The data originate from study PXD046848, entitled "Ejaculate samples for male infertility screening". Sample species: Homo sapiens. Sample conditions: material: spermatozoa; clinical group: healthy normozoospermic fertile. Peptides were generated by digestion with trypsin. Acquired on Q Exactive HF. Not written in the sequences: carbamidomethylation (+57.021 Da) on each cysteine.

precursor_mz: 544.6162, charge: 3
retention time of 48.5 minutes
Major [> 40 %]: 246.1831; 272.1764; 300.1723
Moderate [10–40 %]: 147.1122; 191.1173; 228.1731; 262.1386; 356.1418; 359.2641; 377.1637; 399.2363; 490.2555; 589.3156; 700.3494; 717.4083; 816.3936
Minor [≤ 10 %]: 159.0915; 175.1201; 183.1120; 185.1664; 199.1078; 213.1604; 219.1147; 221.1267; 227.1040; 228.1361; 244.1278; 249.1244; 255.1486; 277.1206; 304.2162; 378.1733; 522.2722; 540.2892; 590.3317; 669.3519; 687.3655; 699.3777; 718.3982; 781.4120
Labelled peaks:
| m/z | ion |
|---|---|
| 147.1122 | y1 |
| 262.1386 | y2 |
| 490.2555 | y4 |
| 589.3156 | y5 |
| 816.3936 | b6 |
| 377.1637 | y3 |
| 700.3494 | y6-17 |
| 522.2722 | b8^2 |
| 540.2892 | b4 |
| 244.1278 | y2-18 |
| 699.3777 | y6-18 |
| 669.3519 | b5-18 |
Top candidate: KYFTFEVQVLDDK
ID confidence: high
Modifications: none
Elemental formula: C77H114N16O23
Theoretical neutral mass: 1630.8243 Da
Intensity explained: 31%
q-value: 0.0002
From protein: Cilia- and flagella-associated protein 20 (CFAP20, Q9Y6A4)
Residues: 85-97
Organism: Homo sapiens
Measured neutral mass: 1630.827 Da
Order taken from the database: K1-T4, F5-E6, V7-Q8